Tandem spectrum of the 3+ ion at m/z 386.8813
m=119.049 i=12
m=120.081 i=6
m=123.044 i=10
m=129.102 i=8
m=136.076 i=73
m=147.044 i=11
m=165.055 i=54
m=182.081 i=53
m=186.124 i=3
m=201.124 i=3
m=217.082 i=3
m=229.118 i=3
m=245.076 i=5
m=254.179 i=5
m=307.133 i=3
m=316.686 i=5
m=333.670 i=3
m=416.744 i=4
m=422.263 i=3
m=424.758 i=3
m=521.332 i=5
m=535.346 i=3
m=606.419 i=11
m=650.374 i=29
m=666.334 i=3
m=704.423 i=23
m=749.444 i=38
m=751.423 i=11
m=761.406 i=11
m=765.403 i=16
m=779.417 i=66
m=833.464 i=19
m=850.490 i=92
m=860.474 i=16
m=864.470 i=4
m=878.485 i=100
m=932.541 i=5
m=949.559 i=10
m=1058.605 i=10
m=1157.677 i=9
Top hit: RKHIDEVVY
Conf.: very high, 99%
Theoretical neutral mass: 1157.6193 Da | Mass error: +2.4 ppm | Backbone bonds with an ion: 6 of 8 | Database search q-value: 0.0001 | From protein: Fatty acyl-CoA reductase 1 (FAR1, Q8WVX9) | Taxon: Homo sapiens
What each peak is: 878.485 -> b7, 850.490 -> a7, 136.076 -> immonium Y, 779.417 -> b6, 182.081 -> y1, 650.374 -> b5, 860.474 -> b7-H2O, 751.423 -> a6, 761.406 -> b6-H2O, 245.076 -> internal DE, 316.686 -> b5-H2O(2+), 422.263 -> b3, 217.082 -> internal DE-CO, 229.118 -> internal ID, 201.124 -> internal ID-CO, 535.346 -> b4

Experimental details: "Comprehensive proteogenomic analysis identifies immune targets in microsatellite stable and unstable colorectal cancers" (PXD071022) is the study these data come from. Origin (species): Homo sapiens. The sample: material: primary tumor tissue (colon); clinical group: colorectal adenocarcinoma; extract: HLA class I peptides (W6/32 immunoprecipitation). The peptides were analyzed without enzymatic digestion. Recorded on Orbitrap Ascend.